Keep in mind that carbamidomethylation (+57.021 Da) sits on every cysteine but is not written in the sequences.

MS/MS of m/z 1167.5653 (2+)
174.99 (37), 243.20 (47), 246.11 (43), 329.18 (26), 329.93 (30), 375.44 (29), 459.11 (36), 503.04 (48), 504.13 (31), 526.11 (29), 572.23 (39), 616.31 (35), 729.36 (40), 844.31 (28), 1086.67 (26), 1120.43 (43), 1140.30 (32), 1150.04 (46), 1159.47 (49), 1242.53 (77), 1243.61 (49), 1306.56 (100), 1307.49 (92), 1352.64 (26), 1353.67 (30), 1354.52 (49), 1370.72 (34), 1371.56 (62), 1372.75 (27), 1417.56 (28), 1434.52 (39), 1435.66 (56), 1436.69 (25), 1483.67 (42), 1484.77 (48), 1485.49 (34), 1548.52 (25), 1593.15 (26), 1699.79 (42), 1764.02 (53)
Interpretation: LETDISQIQGEM[Oxidation]EDIIQEAR
Estimated confidence: 99%
PTMs: oxidation on M12; Calculated monoisotopic mass: 2333.1057 Da; Mass error: +4.4 ppm; Cleavages seen: 12 of 19; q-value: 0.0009
Labelled peaks: y1 = 174.99, b2 = 243.20, y2 = 246.11, b4 = 459.11, y4 = 503.04, b5 = 572.23, y5 = 616.31, y6 = 729.36, y7 = 844.31, y9 = 1120.43, parent-NH3 2+ = 1159.47, y11 = 1306.56, y11 isotope = 1307.49, y12-NH3 = 1417.56, y12 = 1434.52

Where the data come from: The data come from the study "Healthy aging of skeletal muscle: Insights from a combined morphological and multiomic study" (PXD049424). Taxon: Homo sapiens. Experimental condition: material: skeletal muscle biopsy; clinical group: healthy (no neuromuscular disorder); extract: whole tissue protein lysate, tryptic digest. Enzymatic digestion was performed using trypsin. Data were collected with HCD fragmentation on Orbitrap Fusion Lumos. Low-resolution MS/MS; allow 0.5 m/z on fragment masses.